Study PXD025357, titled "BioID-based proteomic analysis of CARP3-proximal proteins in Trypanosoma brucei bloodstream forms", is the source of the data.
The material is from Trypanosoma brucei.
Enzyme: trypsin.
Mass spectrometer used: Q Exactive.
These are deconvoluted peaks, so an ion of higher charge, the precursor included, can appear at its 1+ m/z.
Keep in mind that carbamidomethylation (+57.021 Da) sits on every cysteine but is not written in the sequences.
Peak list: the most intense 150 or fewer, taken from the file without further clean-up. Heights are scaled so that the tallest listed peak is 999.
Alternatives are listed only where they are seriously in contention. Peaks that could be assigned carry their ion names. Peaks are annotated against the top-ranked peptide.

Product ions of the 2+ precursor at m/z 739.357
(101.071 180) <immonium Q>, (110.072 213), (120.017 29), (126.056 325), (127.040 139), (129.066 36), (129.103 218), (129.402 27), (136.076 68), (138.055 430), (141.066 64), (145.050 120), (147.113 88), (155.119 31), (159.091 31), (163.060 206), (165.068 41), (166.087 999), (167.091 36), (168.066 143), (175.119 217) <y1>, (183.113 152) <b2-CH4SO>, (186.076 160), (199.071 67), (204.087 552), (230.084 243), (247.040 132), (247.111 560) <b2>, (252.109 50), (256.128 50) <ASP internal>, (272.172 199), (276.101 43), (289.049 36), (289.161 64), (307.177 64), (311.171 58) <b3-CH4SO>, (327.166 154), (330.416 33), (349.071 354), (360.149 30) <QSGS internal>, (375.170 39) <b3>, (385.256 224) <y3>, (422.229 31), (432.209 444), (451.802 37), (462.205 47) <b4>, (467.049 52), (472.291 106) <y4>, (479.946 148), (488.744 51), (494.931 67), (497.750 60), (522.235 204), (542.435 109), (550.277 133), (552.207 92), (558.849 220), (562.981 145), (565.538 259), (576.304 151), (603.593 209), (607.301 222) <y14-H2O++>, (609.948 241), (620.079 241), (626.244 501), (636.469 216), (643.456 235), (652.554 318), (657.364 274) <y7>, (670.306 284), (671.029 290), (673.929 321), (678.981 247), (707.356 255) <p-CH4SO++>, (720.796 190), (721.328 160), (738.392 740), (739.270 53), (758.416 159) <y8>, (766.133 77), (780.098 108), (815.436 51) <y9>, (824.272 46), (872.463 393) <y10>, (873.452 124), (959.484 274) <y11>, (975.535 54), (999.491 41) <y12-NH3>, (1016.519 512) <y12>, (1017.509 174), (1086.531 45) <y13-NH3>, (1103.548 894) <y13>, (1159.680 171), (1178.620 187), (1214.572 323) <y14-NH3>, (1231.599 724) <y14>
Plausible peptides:
  VM[Oxidation]QSGSGGTGGASPLR [0.99]
Modifications: oxidation on M2
Elemental formula: C58H100N20O23S
Matched intensity: 31%
Species: Trypanosoma brucei